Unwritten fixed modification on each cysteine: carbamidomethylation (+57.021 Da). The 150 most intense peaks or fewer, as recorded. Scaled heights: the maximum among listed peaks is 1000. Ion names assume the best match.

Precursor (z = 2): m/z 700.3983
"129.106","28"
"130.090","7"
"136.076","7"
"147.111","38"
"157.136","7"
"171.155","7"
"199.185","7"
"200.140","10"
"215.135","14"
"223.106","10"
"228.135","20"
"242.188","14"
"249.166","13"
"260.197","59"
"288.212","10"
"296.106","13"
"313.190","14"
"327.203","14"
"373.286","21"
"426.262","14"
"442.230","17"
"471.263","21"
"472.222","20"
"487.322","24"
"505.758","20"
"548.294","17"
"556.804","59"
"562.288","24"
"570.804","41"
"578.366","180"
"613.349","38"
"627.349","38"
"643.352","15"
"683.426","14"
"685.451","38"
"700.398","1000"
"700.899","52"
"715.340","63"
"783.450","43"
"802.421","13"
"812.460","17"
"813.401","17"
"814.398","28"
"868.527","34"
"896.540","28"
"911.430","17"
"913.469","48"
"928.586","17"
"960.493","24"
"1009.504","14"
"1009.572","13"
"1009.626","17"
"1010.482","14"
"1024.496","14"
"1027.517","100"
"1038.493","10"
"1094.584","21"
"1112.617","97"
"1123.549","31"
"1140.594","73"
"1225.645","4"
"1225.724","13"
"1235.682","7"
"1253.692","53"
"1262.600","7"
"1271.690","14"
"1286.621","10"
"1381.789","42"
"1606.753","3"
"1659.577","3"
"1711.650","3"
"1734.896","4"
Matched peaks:
prec++: 700.398
y10++: 578.366
b9: 1027.517
b10: 1140.594
b6: 715.340
y2: 260.197
b11: 1253.692
prec++ isotope: 700.899
b8: 913.469
y7-NH3: 783.450
b10++: 570.804
y1: 147.111
y6: 685.451
b11++: 627.349
b7: 814.398
b10-NH3++: 562.288
y4: 487.322
y3: 373.286
NI internal: 228.135
b4: 472.222
b9-NH3++: 505.758
y8: 928.586
y2-H2O: 242.188
VNI internal: 327.203
b9-NH3: 1010.482
b9-H2O: 1009.504
NI-CO internal: 200.140
b11-H2O: 1235.682
ID: EDARKDVVNILK (confidence 99%)
Elemental formula: C60H106N18O20
Error: -0.7 ppm
Intensity explained: 73%
Backbone bonds with an ion: 8 of 11
Order not shown by the fragments: E1-D2, A3-R4, K5-D6

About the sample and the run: Source species: Cyprinus carpio. Conditions of this sample: material: skin mucus; treatment: Ichthyophthirius multifiliis exposure by cohabitation; time: 1 day post-exposure; group: exposed 1 day. The digest was prepared with trypsin. Acquisition instrument: TripleTOF 5600.